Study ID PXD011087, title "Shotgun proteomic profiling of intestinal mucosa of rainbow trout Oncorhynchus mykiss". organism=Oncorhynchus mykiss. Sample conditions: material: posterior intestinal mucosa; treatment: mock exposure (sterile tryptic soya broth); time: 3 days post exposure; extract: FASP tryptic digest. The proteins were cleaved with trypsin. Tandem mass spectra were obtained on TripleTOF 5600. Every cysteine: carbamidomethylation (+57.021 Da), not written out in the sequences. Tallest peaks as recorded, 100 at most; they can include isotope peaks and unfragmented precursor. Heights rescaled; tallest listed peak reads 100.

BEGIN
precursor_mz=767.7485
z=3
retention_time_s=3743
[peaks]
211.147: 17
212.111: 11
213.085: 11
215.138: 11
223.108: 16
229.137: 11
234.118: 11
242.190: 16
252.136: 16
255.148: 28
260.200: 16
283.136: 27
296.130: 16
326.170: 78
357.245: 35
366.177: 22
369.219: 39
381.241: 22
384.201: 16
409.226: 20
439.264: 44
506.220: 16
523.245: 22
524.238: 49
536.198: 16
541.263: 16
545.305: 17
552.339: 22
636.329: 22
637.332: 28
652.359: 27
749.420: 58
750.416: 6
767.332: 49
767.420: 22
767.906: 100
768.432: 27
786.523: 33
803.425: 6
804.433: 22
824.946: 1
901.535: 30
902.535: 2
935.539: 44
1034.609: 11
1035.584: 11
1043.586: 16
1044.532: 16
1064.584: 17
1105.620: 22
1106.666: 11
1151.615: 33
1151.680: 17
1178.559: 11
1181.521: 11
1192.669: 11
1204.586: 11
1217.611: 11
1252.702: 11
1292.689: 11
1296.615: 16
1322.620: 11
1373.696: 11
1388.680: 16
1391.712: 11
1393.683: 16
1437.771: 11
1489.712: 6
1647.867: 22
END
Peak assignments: y2 +LK 260.200, y3 +P 357.245, y7 786.523, y8 +D 901.535, y9 +Y 1064.584, y10 +S 1151.615, y11 +T 1252.702, y13 +GQ 1437.771, y15 +IP 1647.867, y19^2 1043.586, b5 541.263, b3-NH3 296.130, b5-H2O 523.245, b5-NH3 524.238, b6-H2O 636.329, b6-NH3 637.332, b7-H2O 749.420, int. PID 326.170, int. PIDII 552.339, b7-H2O+i 750.416, y8+i 902.535
ID: QSPIDIIPGQTSYDSTLKPLK (confidence 99%)
Modified residues: none; Formula: C103H169N25O34; Bond coverage: 11 of 20; Precursor neutral mass: 2300.224 Da